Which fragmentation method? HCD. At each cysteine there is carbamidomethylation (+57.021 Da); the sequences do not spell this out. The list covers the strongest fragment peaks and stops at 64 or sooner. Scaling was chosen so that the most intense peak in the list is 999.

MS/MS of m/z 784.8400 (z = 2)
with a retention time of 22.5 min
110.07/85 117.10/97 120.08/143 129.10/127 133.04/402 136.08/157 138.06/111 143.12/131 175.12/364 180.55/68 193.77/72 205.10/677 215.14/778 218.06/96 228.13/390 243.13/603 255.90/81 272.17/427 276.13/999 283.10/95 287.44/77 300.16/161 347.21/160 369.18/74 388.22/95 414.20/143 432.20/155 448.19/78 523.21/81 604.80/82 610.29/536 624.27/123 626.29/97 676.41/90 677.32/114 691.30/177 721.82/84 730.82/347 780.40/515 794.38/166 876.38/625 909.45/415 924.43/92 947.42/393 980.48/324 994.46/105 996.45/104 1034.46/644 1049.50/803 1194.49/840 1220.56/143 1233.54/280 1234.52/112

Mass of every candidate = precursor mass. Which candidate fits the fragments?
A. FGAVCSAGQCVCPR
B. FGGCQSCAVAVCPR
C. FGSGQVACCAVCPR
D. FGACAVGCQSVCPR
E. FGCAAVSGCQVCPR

The answer is A. b and y ions that find a matching peak: 10 for A, 4 for B, 4 for C, 5 for D and 5 for E.

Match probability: 99%
Peak identities:
b3: 276.13
y10: 1194.49
b2: 205.10
y9: 1034.46
y7: 876.38
y2: 272.17
imm. C(cam): 133.04
y8: 947.42
int. GAV: 228.13
y1: 175.12
y5: 691.30
y3: 432.20
imm. F: 120.08